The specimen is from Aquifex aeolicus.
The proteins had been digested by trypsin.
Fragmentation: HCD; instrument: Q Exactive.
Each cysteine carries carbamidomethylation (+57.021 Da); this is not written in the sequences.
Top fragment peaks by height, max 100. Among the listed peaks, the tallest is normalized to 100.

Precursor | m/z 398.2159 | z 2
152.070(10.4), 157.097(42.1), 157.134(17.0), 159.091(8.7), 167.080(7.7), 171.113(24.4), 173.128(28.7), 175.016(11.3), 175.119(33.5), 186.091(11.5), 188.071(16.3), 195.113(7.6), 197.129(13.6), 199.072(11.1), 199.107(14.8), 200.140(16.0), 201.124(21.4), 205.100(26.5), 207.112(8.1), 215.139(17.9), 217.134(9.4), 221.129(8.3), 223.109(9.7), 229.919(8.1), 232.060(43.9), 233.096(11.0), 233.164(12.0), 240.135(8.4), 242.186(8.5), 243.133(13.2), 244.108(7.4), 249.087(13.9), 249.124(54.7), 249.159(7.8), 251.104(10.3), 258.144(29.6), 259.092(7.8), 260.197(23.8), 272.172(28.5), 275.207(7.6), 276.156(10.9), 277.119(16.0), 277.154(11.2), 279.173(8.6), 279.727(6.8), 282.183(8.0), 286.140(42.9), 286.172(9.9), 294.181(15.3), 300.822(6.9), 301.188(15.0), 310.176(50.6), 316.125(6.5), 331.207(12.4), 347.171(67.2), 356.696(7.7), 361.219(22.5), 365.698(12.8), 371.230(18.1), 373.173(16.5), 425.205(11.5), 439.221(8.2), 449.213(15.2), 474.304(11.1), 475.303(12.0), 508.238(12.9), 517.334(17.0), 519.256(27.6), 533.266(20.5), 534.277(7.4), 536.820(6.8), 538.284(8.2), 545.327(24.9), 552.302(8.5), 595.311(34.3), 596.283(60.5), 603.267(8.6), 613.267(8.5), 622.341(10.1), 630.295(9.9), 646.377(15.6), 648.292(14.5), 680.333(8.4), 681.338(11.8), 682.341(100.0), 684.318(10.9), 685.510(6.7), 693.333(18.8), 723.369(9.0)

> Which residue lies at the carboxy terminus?
The residue is lysine (K).

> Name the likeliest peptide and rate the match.
ISGLDYK
P(correct): 0.99

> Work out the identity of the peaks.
[(310.176, "y2"), (425.205, "y3"), (538.284, "y4"), (595.311, "y5"), (682.341, "y6"), (201.124, "b2"), (258.144, "b3"), (371.230, "b4"), (240.135, "b3-H2O"), (173.128, "a2")]

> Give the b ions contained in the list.
b2, b3 and b4.

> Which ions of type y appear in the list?
y2, y3, y4, y5 and y6.

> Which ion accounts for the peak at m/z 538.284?
m/z: 538.284 | Ion: y4 | Description: the last 4 residues (LDYK), charge 1+

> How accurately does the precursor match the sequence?
We calculate m/z 398.2160, so the error is -0.2 ppm.